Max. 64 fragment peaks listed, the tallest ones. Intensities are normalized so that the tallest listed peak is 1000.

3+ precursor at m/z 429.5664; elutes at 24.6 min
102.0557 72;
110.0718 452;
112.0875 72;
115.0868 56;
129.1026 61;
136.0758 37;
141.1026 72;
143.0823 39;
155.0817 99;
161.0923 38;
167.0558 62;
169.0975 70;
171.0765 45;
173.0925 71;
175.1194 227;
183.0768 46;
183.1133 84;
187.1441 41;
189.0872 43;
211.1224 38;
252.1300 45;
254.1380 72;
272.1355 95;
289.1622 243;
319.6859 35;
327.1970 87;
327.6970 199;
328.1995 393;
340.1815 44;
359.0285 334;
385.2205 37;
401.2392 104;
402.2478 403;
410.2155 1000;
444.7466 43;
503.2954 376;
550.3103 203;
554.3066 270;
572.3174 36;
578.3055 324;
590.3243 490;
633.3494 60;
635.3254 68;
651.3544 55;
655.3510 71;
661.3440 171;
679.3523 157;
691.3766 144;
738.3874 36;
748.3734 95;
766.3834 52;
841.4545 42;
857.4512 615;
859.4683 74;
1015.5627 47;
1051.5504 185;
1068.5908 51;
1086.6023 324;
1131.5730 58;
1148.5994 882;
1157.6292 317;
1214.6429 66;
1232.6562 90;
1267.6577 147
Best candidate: EAARPATSTLNR
Assignment confidence: 0.99
Mods: none
Calculated monoisotopic mass: 1285.6739 Da
Bond coverage: 10 of 11
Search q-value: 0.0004
Source protein: Eukaryotic translation initiation factor 4 gamma 1 (EIF4G1, Q04637)
Residues: 1111-1122
Neutral mass: 1285.677 Da
Peak identities:
102.0557	a1
112.0875	R-17 immonium
115.0868	AA-28 internal
141.1026	PA-28 internal
143.0823	AA internal
161.0923	TS-28 internal
169.0975	PA internal
171.0765	TS-18 internal
173.0925	a2
175.1194	y1
183.0768	b2-18
189.0872	TS internal
254.1380	b5-18(2+)
272.1355	y2-17
289.1622	y2
340.1815	b7-18(2+)
385.2205	y3-17
402.2478	y3
410.2155	b4-18
503.2954	y4
572.3174	y5-18
578.3055	b6-18
590.3243	y5
679.3523	b7-18
691.3766	y6
766.3834	b8-18
841.4545	y8-18
859.4683	y8
1015.5627	y9
1068.5908	y10-18
1086.6023	y10
1157.6292	y11

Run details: Sample from Homo sapiens. Experimental condition: extract: MHC class I immunoprecipitated peptides. Enzyme: none (no digestion step). Acquisition was done on orbitrap.